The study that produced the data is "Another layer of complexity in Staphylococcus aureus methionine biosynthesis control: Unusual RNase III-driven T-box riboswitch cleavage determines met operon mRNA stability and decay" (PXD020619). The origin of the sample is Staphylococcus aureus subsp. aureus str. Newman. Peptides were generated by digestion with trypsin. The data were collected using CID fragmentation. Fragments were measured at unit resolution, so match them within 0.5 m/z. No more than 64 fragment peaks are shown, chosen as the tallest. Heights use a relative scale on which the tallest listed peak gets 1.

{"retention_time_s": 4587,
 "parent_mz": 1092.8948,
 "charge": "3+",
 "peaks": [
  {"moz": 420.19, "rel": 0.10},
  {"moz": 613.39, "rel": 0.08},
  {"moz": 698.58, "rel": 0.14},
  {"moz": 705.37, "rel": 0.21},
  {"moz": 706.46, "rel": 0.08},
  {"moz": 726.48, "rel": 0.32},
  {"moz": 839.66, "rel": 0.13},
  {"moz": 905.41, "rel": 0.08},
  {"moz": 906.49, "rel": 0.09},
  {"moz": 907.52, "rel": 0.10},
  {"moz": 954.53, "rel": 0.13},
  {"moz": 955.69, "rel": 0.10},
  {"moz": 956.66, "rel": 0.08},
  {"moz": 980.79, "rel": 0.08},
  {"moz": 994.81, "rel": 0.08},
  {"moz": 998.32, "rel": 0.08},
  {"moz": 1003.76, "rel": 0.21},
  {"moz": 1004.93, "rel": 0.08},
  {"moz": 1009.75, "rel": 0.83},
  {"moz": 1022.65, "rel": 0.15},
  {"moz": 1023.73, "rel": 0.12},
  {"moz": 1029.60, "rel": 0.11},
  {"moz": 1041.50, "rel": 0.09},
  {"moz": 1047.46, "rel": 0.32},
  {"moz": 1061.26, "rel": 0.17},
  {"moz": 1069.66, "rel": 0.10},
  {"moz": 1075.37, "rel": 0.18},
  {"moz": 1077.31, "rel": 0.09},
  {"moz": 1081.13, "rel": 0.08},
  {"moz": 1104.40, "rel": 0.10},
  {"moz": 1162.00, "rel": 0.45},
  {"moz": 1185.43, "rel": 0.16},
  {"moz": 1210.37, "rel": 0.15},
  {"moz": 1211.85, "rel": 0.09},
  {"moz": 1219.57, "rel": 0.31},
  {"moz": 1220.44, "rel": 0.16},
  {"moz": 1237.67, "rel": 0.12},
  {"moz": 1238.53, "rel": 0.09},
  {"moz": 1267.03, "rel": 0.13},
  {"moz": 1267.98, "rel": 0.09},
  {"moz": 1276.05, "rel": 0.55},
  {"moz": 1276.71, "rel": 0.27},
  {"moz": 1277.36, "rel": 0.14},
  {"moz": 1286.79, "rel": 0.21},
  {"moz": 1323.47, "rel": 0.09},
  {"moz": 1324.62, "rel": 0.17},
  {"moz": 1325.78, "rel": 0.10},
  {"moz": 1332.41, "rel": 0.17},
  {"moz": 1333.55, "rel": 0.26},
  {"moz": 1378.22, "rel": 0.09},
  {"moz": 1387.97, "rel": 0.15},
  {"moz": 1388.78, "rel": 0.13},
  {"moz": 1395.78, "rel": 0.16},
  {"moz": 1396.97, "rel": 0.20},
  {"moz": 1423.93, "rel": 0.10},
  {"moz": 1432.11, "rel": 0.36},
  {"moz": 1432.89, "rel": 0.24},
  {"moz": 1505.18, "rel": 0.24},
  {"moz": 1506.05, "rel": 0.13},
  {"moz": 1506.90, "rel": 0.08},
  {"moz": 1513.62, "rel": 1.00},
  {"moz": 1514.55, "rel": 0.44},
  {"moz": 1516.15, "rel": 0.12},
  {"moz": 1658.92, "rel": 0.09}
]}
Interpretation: HIYAQIIDDNKGVTLAQ[+0.9840]ASSKDSDIATTATK, 55%; else HIYAQIIDDN[+0.9840]KGVTLAQASSKDSDIATTATK, 20%; else other, 25%
Same sequence; the site is what is uncertain.
Measured neutral mass: 3275.663 Da
Peaks accounted for (best match): 420.19 y4+; 613.39 b5+; 705.37 y7+; 706.46 y7+ iso1; 726.48 b6+; 839.66 b7+; 905.41 y18++; 907.52 y9+; 954.53 b8+; 955.69 b8+ iso1; 1009.75 y29+++; 1022.65 y10+; 1047.46 y21++ or y30+++; 1069.66 b9+; 1104.40 y22++; 1162.00 y23++; 1219.57 y24++; 1237.67 y12+; 1238.53 y12+ iso1; 1276.05 y25++; 1286.79 b24++; 1324.62 y13+; 1325.78 y13+ iso1; 1395.78 y14+; 1396.97 y27++; 1432.11 y28++; 1513.62 y29++